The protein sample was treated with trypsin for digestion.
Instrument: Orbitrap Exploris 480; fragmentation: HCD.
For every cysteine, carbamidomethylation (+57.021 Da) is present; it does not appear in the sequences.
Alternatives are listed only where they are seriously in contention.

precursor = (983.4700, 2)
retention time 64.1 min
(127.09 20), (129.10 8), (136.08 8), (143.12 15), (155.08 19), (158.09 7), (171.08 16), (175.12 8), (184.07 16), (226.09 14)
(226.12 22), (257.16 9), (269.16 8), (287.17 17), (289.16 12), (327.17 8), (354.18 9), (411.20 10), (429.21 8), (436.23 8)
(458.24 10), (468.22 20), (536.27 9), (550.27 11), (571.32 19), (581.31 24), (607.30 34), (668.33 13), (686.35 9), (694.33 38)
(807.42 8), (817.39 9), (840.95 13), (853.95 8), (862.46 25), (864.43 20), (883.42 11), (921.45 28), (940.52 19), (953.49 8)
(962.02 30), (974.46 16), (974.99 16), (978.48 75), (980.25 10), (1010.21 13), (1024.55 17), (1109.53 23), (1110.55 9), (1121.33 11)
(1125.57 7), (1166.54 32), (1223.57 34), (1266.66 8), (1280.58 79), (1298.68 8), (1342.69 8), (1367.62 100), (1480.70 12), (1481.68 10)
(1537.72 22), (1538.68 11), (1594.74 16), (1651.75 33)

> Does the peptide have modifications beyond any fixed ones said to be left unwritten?
No, none.

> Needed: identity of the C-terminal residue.
It is arginine (R).

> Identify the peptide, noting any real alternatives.
GSGLGGGLSGGGMGGGLSGGGFGGR (confidence 0.99)

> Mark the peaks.
y17: 1367.62
y16: 1280.58
y12: 978.48
y8: 694.33
y15: 1223.57
y7: 607.30
y21: 1651.75
y14: 1166.54
y11: 921.45
b8-18: 581.31
y13: 1109.53
y19: 1537.72
b7-18: 468.22
y10: 864.43
y20: 1594.74
b3-18: 184.07
prec-18(2+): 974.46
b9-18: 668.33
y3: 289.16
y18: 1480.70
y6: 550.27
b6-18: 411.20
b5-18: 354.18
y21-18(2+): 817.39
b9: 686.35
b6: 429.21
y9: 807.42
y1: 175.12
y4: 436.23
y1-17: 158.09

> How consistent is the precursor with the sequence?
The error is +6.7 ppm relative to the theoretical m/z of 983.4634.

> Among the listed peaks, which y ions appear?
y1, y3, y4, y6, y7, y8, y9, y10, y11, y12, y13, y14, y15, y16, y17, y18, y19, y20 and y21.

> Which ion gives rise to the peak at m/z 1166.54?
m/z 1166.54: y14, the last 14 residues (GMGGGLSGGGFGGR), charge 1+.